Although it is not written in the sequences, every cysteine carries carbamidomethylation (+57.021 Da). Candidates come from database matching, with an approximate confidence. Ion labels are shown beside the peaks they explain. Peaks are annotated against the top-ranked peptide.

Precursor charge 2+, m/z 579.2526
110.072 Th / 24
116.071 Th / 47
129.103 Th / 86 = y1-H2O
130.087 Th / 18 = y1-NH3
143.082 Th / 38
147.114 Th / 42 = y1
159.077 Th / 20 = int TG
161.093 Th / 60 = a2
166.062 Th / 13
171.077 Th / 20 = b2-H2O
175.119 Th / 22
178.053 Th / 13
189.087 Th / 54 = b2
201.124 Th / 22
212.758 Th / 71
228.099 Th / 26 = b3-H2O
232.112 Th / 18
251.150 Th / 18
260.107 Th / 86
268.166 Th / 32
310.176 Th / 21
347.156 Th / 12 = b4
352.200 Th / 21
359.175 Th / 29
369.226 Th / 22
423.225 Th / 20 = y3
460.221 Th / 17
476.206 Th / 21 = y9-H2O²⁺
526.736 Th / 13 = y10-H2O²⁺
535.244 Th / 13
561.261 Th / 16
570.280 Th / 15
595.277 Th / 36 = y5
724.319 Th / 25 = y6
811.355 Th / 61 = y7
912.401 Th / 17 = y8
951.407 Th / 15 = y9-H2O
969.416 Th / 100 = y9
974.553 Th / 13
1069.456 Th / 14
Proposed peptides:
1. STGTSEGDFEK 0.99
Modified residues: none | Chemical formula: C47H72N12O22 | Calculated mass: 1156.4884 Da | Precursor error: +1.9 ppm | Explained intensity: 53% | Taxon: Danio rerio | Neutral mass: 1156.491 Da | Specificity: one end was not made by the enzyme | Residues whose order the peaks leave open: S1-T2, G7-D8, F9-E10

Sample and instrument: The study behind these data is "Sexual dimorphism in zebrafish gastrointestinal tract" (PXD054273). Sampled organism(s): Danio rerio. Recorded for this sample: material: gastrointestinal tract. Proteins were subjected to digestion with trypsin. The spectra come from Q Exactive HF, and fragmentation was by HCD.